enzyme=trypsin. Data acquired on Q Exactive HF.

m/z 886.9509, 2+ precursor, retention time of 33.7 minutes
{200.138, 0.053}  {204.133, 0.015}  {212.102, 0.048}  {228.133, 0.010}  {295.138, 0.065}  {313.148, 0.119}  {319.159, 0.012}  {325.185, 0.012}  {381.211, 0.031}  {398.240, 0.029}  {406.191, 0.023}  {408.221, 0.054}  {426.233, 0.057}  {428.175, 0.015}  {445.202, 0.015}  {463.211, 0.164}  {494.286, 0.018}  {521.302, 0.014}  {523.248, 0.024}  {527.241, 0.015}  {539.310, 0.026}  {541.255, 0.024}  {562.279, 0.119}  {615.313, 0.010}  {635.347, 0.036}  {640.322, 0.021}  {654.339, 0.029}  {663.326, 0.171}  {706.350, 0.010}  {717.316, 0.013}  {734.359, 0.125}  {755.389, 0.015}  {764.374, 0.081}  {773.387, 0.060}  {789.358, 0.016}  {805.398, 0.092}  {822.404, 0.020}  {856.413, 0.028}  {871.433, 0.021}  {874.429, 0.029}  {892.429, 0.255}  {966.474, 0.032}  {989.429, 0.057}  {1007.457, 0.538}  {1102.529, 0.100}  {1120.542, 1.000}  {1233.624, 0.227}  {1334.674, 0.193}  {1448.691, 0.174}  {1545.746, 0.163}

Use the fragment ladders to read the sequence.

Precursor m/z 886.9509 at 2+ works out to 1771.887 Da neutral mass.

Take water plus a proton (19.018) as the start and read the y series from the C-terminus:
y2 204.133: +185.115 = perhaps G + K (order unknown)
y3 319.159: +115.026 = D
y4 406.191: +87.032 = S
y5 463.211: +57.020 = G
y6 562.279: +99.068 = V
y7 663.326: +101.047 = T
y8 734.359: +71.033 = A
y9 805.398: +71.039 = A
y10 892.429: +87.031 = S
y11 1007.457: +115.028 = D
y12 1120.542: +113.085 = L/I
y13 1233.624: +113.082 = L/I
y14 1334.674: +101.050 = T
Last y ion to whole peptide (MH+): 438.22 = an unassigned stretch

b series, N-terminal end first, starting from the mass of a proton (1.007):
b2 228.133: +227.126 = perhaps A + R, or L/I + N, or Q + V (order unknown)
b3 325.185: +97.052 = P

From b 325.185, y 1334.674 and the neutral mass: 114.04 = N

From these steps alone: [227.126 Da]PNTLLDSAATVGSD[185.115 Da]. I and L are not distinguished.

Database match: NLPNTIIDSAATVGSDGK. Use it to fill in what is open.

Gap 227.126 -> NL (227.127)
Gap 185.115 -> GK (185.116)
Peptide mass: 1771.895 Da (calculated).

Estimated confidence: 0.99
Fragment matches:
204.133 → y2
319.159 → y3
406.191 → y4
463.211 → y5
562.279 → y6
663.326 → y7
734.359 → y8
805.398 → y9
892.429 → y10
1007.457 → y11
1120.542 → y12
1233.624 → y13
1334.674 → y14
773.387 → y16(2+)
228.133 → b2
325.185 → b3
445.202 → y5-H2O
1102.529 → y12-H2O
764.374 → y16-H2O(2+)
523.248 → b5-NH3
635.347 → b6-H2O
200.138 → a2
212.102 → internal PN
295.138 → internal PNT-H2O
313.148 → internal PNT
426.233 → internal LPNT
654.339 → internal PNTIID